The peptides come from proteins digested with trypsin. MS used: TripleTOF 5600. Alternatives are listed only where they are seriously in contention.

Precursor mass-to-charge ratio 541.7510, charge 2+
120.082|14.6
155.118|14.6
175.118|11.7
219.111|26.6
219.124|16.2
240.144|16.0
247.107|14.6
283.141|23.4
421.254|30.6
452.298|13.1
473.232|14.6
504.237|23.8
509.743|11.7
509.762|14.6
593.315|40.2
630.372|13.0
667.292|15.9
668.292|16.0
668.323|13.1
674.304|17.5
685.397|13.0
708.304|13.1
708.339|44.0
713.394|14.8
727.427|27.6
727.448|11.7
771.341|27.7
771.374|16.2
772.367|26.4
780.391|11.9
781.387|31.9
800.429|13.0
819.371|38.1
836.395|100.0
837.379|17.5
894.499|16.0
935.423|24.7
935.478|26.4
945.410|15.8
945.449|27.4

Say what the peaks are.
y(1) 175.118 | y(3) 421.254 | y(5) 593.315 | y(6) 708.339 | y(7) 836.395 | b(2) 247.107 | y(7)-NH3 819.371 | imm(F) 120.082

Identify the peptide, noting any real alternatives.
M[+15.9949]VQDGDFVR
Confidence in the match: secure
Next best: nothing close